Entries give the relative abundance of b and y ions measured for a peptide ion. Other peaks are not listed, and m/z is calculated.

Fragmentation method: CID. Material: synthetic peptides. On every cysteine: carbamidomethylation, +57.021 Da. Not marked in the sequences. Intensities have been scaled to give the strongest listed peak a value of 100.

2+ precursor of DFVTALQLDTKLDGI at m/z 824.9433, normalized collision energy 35
* 304.150 -> 3 = y3+
* 362.171 -> 4 = b3+
* 381.206 -> 2 = y7++
* 417.234 -> 2 = y4+
* 437.748 -> 6 = y8++
* 463.219 -> 2 = b4+
* 501.777 -> 2 = y9++
* 534.256 -> 7 = b5+
* 545.329 -> 4 = y5+
* 593.838 -> 5 = y11++
* 616.830 -> 24 = b11++
* 646.377 -> 6 = y6+
* 647.340 -> 19 = b6+
* 673.372 -> 17 = b12++
* 693.896 -> 58 = y13++
* 730.885 -> 43 = b13++
* 759.396 -> 100 = b14++
* 761.404 -> 17 = y7+
* 775.398 -> 10 = b7+
* 874.488 -> 5 = y8+
* 888.483 -> 16 = b8+
* 1002.547 -> 7 = y9+
* 1003.509 -> 8 = b9+
* 1104.557 -> 10 = b10+
* 1115.631 -> 7 = y10+
* 1232.652 -> 16 = b11+
* 1287.715 -> 1 = y12+
* 1345.736 -> 20 = b12+
* 1460.763 -> 7 = b13+

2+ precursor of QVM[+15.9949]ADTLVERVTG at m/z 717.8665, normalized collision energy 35
* 228.134 -> 3 = b2+
* 276.155 -> 3 = y3+
* 375.170 -> 2 = b3+
* 387.229 -> 1 = y7++
* 432.257 -> 17 = y4+
* 446.207 -> 2 = b4+
* 530.785 -> 2 = y10++
* 561.299 -> 37 = y5+
* 580.292 -> 32 = b10++
* 604.303 -> 9 = y11++
* 629.827 -> 100 = b11++
* 653.837 -> 35 = y12++
* 660.367 -> 36 = y6+
* 662.281 -> 16 = b6+
* 680.350 -> 73 = b12++
* 773.452 -> 15 = y7+
* 775.365 -> 9 = b7+
* 874.434 -> 29 = b8+
* 989.526 -> 13 = y9+
* 1003.477 -> 12 = b9+
* 1060.563 -> 13 = y10+
* 1159.578 -> 10 = b10+
* 1207.599 -> 15 = y11+
* 1258.646 -> 3 = b11+

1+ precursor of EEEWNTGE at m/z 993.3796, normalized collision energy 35
* 388.135 -> 8 = b3+
* 420.173 -> 16 = y4+
* 574.214 -> 16 = b4+
* 606.252 -> 32 = y5+
* 688.257 -> 46 = b5+
* 735.294 -> 24 = y6+
* 789.305 -> 98 = b6+
* 846.326 -> 100 = b7+
* 864.337 -> 14 = y7+

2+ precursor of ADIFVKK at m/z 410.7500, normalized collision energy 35
* 147.113 -> 11 = y1+
* 187.071 -> 21 = b2+
* 261.176 -> 6 = y4++
* 275.208 -> 13 = y2+
* 300.155 -> 12 = b3+
* 317.718 -> 100 = y5++
* 374.276 -> 35 = y3+
* 375.231 -> 36 = y6++
* 447.224 -> 8 = b4+
* 521.345 -> 85 = y4+
* 546.292 -> 13 = b5+
* 634.429 -> 55 = y5+
* 674.387 -> 2 = b6+
* 749.456 -> 7 = y6+

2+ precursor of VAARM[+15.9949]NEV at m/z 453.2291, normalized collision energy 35
* 171.113 -> 7 = b2+
* 247.129 -> 2 = y2+
* 361.172 -> 2 = y3+
* 368.176 -> 2 = y6++
* 394.690 -> 100 = b7++
* 398.251 -> 3 = b4+
* 403.695 -> 29 = y7++
* 545.286 -> 3 = b5+
* 659.329 -> 6 = b6+
* 664.308 -> 2 = y5+
* 735.345 -> 21 = y6+
* 788.372 -> 9 = b7+
* 806.383 -> 5 = y7+

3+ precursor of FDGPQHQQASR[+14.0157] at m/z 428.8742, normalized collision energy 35
* 263.103 -> 15 = b2+
* 276.167 -> 2 = y2+
* 302.164 -> 2 = y5++
* 320.124 -> 2 = b3+
* 341.651 -> 7 = b6++
* 347.204 -> 7 = y3+
* 370.694 -> 8 = y6++
* 405.680 -> 3 = b7++
* 417.177 -> 30 = b4+
* 475.262 -> 3 = y4+
* 483.249 -> 8 = y8++
* 511.760 -> 100 = y9++
* 569.273 -> 27 = y10++

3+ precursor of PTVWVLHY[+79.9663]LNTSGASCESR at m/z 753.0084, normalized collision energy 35
* 262.151 -> 6 = y2+
* 276.116 -> 1 = y4++
* 298.176 -> 2 = b3+
* 355.150 -> 2 = y6++
* 383.661 -> 1 = y7++
* 391.194 -> 7 = y3+
* 417.237 -> 3 = b7++
* 427.177 -> 6 = y8++
* 477.701 -> 10 = y9++
* 484.255 -> 5 = b4+
* 534.722 -> 5 = y10++
* 538.752 -> 30 = b8++
* 551.224 -> 15 = y4+
* 583.324 -> 6 = b5+
* 591.264 -> 4 = y11++
* 595.294 -> 24 = b9++
* 638.256 -> 56 = y5+
* 652.315 -> 30 = b10++
* 696.408 -> 15 = b6+
* 702.839 -> 48 = b11++
* 709.293 -> 32 = y6+
* 712.779 -> 6 = y12++
* 746.355 -> 2 = b12++
* 766.315 -> 100 = y7+
* 774.866 -> 8 = b13++
* 781.309 -> 6 = y13++
* 810.385 -> 23 = b14++
* 833.467 -> 3 = b7+
* 837.851 -> 7 = y14++
* 853.347 -> 49 = y8+
* 887.385 -> 10 = y15++
* 933.916 -> 8 = b16++
* 954.395 -> 22 = y9+
* 980.425 -> 19 = y16++
* 998.437 -> 12 = b17++
* 1029.959 -> 8 = y17++
* 1041.953 -> 3 = b18++
* 1068.438 -> 24 = y10+
* 1076.496 -> 7 = b8+
* 1080.483 -> 5 = y18++
* 1181.521 -> 6 = y11+
* 1189.581 -> 13 = b9+
* 1303.624 -> 13 = b10+
* 1404.671 -> 3 = b11+

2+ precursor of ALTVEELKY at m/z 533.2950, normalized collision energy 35
* 182.081 -> 49 = y1+
* 185.128 -> 9 = b2+
* 286.176 -> 9 = b3+
* 310.176 -> 26 = y2+
* 385.245 -> 6 = b4+
* 423.260 -> 11 = y3+
* 441.234 -> 17 = y7++
* 442.758 -> 57 = b8++
* 497.776 -> 9 = y8++
* 514.287 -> 9 = b5+
* 552.303 -> 6 = y4+
* 643.330 -> 9 = b6+
* 681.345 -> 17 = y5+
* 756.414 -> 40 = b7+
* 780.414 -> 14 = y6+
* 881.461 -> 40 = y7+
* 884.509 -> 100 = b8+

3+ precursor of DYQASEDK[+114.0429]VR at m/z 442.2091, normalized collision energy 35
* 175.119 -> 3 = y1+
* 258.666 -> 2 = y3++
* 274.187 -> 10 = y2+
* 279.098 -> 23 = b2+
* 316.180 -> 7 = y4++
* 380.701 -> 5 = y5++
* 407.156 -> 10 = b3+
* 424.217 -> 46 = y6++
* 459.736 -> 68 = y7++
* 478.193 -> 6 = b4+
* 516.325 -> 24 = y3+
* 523.765 -> 100 = y8++
* 526.220 -> 4 = b8++
* 565.225 -> 1 = b5+
* 575.754 -> 11 = b9++
* 605.297 -> 17 = y9++
* 631.352 -> 3 = y4+
* 694.268 -> 1 = b6+
* 760.395 -> 1 = y5+
* 847.427 -> 1 = y6+

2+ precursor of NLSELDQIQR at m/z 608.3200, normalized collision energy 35
* 175.119 -> 5 = y1+
* 228.134 -> 33 = b2+
* 303.178 -> 23 = y2+
* 315.166 -> 8 = b3+
* 330.177 -> 3 = y5++
* 386.719 -> 1 = y6++
* 416.262 -> 21 = y3+
* 444.209 -> 10 = b4+
* 451.241 -> 1 = y7++
* 494.757 -> 12 = y8++
* 544.320 -> 21 = y4+
* 551.299 -> 14 = y9++
* 557.293 -> 21 = b5+
* 659.347 -> 55 = y5+
* 672.320 -> 10 = b6+
* 772.431 -> 39 = y6+
* 800.378 -> 10 = b7+
* 901.474 -> 32 = y7+
* 913.463 -> 20 = b8+
* 988.506 -> 100 = y8+
* 1041.521 -> 21 = b9+

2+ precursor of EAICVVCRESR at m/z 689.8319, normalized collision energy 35
* 201.087 -> 3 = b2+
* 262.151 -> 67 = y2+
* 314.171 -> 2 = b3+
* 391.194 -> 7 = y3+
* 403.701 -> 2 = y6++
* 453.235 -> 4 = y7++
* 474.202 -> 3 = b4+
* 533.250 -> 10 = y8++
* 547.295 -> 3 = y4+
* 559.260 -> 3 = b9++
* 573.270 -> 4 = b5+
* 589.792 -> 9 = y9++
* 625.311 -> 48 = y10++
* 672.339 -> 17 = b6+
* 707.325 -> 3 = y5+
* 806.394 -> 4 = y6+
* 905.462 -> 2 = y7+
* 988.470 -> 12 = b8+
* 1065.493 -> 3 = y8+
* 1117.513 -> 100 = b9+
* 1204.545 -> 15 = b10+

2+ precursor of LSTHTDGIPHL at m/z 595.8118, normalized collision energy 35
* 201.123 -> 1 = b2+
* 269.161 -> 11 = y2+
* 302.171 -> 2 = b3+
* 326.177 -> 2 = y6++
* 328.156 -> 1 = b6++
* 366.214 -> 76 = y3+
* 376.701 -> 2 = y7++
* 439.230 -> 12 = b4+
* 445.230 -> 20 = y8++
* 461.735 -> 1 = b9++
* 479.298 -> 5 = y4+
* 495.754 -> 38 = y9++
* 530.265 -> 100 = b10++
* 536.319 -> 17 = y5+
* 539.270 -> 57 = y10++
* 540.278 -> 11 = b5+
* 651.346 -> 12 = y6+
* 655.305 -> 13 = b6+
* 712.326 -> 8 = b7+
* 752.394 -> 30 = y7+
* 825.410 -> 87 = b8+
* 889.453 -> 6 = y8+
* 922.463 -> 10 = b9+
* 990.500 -> 5 = y9+
* 1059.522 -> 4 = b10+